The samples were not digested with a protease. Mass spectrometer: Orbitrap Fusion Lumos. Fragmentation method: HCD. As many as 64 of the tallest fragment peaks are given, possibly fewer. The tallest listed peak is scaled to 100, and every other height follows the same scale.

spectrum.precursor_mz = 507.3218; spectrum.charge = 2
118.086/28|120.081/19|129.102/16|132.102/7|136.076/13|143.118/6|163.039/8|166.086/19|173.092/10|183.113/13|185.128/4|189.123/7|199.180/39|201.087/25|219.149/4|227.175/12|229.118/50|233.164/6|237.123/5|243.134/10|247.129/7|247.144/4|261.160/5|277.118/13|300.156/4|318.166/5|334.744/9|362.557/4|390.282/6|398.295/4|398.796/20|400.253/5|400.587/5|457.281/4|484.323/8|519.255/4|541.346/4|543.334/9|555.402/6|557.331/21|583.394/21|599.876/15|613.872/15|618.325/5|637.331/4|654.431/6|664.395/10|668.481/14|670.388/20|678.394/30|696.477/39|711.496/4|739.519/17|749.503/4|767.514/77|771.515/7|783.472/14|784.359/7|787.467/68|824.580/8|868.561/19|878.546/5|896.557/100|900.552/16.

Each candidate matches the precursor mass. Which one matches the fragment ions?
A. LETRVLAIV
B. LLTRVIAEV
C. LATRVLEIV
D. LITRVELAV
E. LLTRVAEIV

Candidate B: LLTRVIAEV. The b and y ion matches total 6 for A, 11 for B, 7 for C, 8 for D and 9 for E.

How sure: 99%
Fragment assignments:
m/z 896.557: b8
m/z 767.514: b7
m/z 787.467: y7
m/z 229.118: y2-H2O
m/z 696.477: b6
m/z 199.180: a2
m/z 118.086: y1
m/z 201.087: int(AE)
m/z 583.394: b5
m/z 868.561: a8
m/z 739.519: a7
m/z 900.552: y8
m/z 668.481: a6
m/z 227.175: b2
m/z 173.092: int(AE-CO)
m/z 484.323: b4
m/z 247.129: y2
m/z 555.402: a5
m/z 878.546: b8-H2O
m/z 318.166: y3
m/z 300.156: y3-H2O
m/z 749.503: b7-H2O
m/z 185.128: int(IA)